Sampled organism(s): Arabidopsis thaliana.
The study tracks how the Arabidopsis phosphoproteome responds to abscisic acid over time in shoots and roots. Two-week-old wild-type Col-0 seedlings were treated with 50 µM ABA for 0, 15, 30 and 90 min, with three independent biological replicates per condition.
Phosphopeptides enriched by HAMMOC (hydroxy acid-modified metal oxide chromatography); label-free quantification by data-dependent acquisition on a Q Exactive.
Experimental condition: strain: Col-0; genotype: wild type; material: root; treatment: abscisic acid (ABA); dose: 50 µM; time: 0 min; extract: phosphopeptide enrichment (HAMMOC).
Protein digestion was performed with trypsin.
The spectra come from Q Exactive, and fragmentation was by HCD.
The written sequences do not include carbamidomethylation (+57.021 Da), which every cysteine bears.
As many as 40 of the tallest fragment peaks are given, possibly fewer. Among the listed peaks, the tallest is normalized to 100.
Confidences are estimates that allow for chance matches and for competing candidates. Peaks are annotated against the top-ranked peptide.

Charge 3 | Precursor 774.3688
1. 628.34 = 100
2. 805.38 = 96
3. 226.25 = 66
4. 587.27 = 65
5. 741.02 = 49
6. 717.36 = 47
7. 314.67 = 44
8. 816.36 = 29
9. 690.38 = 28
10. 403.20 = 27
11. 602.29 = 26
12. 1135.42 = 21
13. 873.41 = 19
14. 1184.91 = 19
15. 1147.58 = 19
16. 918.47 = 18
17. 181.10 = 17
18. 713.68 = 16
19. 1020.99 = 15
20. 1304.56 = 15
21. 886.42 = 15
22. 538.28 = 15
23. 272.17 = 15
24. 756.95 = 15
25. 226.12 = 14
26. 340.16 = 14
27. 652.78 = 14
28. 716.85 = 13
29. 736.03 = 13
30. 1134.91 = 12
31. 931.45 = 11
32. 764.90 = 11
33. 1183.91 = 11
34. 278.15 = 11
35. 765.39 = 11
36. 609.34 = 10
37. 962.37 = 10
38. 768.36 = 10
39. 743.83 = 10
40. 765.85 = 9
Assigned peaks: 226.12 b4-NH3^2 | 587.27 y10-H2O^2 | 690.38 y6 | 736.03 y18^3 | 768.36 p-H2O^3 | 816.36 b13^2 | 873.41 b7
Possible identities:
1. DRPVEFEKEEEQDPFGLEK | 60%
2. KVNSSDNSVEEDVIPAGFEER | 15%
More than one sequence is compatible with the scan.